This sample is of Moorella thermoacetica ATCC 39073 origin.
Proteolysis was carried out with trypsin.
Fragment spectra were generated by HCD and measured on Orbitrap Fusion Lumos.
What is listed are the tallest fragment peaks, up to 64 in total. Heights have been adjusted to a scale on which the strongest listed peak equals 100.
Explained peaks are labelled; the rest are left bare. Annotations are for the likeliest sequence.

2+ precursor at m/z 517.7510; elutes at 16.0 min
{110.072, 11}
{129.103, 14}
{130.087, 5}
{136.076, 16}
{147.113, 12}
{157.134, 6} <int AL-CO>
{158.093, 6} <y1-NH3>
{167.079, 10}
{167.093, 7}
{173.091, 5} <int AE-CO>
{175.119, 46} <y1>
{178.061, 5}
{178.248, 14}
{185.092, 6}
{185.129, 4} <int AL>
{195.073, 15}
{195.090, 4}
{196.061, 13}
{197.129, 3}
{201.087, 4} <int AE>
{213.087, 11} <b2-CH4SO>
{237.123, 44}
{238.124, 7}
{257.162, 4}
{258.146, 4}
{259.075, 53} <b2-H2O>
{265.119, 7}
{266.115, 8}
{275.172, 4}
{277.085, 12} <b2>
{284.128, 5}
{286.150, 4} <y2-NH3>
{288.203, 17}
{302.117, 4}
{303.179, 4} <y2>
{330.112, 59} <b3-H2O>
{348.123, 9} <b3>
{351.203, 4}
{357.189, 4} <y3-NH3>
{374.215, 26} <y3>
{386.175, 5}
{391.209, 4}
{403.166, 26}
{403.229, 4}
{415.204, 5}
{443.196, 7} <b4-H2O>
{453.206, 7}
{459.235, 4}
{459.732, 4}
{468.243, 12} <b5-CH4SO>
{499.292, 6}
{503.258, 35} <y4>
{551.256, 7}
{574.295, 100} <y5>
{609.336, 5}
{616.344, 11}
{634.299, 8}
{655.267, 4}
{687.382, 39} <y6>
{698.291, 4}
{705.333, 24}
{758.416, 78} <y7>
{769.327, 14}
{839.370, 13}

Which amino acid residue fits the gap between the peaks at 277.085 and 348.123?
The step is 71.038; alanine (A) has residue mass 71.037 and matches it.

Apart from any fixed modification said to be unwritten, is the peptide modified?
Yes, it has oxidation on M2.

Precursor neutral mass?
1033.487 Da [(m/z − 1.00728) × 2].

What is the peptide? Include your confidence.
1. EM[+15.9949]ALAEAQR: almost certain

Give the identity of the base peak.
m/z 574.295: y5, the last 5 residues (AEAQR), charge 1+.

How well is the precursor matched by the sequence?
The theoretical value, m/z 517.7504, yields a relative error of +1.2 ppm.